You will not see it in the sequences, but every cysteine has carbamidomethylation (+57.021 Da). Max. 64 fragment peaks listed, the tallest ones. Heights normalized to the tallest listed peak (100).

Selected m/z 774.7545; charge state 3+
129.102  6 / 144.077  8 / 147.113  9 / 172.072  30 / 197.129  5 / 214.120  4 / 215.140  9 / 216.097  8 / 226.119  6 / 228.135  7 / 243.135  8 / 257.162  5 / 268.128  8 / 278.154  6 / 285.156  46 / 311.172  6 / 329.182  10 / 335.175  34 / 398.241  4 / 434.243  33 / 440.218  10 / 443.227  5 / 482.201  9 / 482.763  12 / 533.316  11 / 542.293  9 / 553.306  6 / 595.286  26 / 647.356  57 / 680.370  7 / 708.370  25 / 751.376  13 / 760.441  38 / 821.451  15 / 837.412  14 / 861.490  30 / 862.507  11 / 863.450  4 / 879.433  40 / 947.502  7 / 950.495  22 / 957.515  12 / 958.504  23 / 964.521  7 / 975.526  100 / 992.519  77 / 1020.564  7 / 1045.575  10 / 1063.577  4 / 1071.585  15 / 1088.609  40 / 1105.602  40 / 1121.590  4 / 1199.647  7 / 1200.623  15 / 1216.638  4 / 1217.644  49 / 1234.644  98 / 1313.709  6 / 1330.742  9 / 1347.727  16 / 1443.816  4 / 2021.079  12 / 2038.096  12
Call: NGLLTDHQLLEINTINVVGMK 0.99
Formula: C101H172N28O32S; Mass error: +0.2 ppm; Matched intensity: 81%; Bond coverage: 17 of 20; Source protein: Syntenin-1-like (LOC113504658, A0A7E5WQ52); Taxon: Trichoplusia ni; Observed mass: 2321.242 Da
Assignments: y1-H2O at 129.10 | a2 at 144.08 | y1 at 147.11 | b2 at 172.07 | int(LT-H2O) at 197.13 | int(NV) at 214.12 | int(LT) at 215.14 | int(NT) at 216.10 | int(IN) at 228.14 | int(LE) at 243.14 | a3 at 257.16 | b3-NH3 at 268.13 | y2 at 278.15 | b3 at 285.16 | int(INT-H2O) at 311.17 | int(INT) at 329.18 | y3 at 335.18 | b4 at 398.24 | y4 at 434.24 | b8^2 at 440.22 | int(NTIN) at 443.23 | int(TDHQ) at 482.20 | y5 at 533.32 | b10^2 at 553.31 | y6 at 647.36 | b7 at 751.38 | y7 at 760.44 | y8 at 861.49 | b8 at 879.43 | y9-H2O at 957.52 | y9-NH3 at 958.50 | a9 at 964.52 | y9 at 975.53 | b9 at 992.52 | y10-NH3 at 1071.59 | y10 at 1088.61 | b10 at 1105.60 | y11-H2O at 1199.65 | y11-NH3 at 1200.62 | b11-H2O at 1216.64 | b11 at 1234.64 | y12-NH3 at 1313.71 | y12 at 1330.74 | b12 at 1347.73 | y13 at 1443.82 | y18-NH3 at 2021.08 | y18 at 2038.10

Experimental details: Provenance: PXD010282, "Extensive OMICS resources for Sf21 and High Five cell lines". The study covers Spodoptera frugiperda and Trichoplusia ni. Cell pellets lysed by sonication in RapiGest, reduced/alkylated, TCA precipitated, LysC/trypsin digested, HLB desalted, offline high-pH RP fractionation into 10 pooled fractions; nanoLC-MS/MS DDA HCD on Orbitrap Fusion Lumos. The digest was prepared with trypsin. Fragment m/z values are singly charged equivalents where a charge could be assigned, and as recorded otherwise.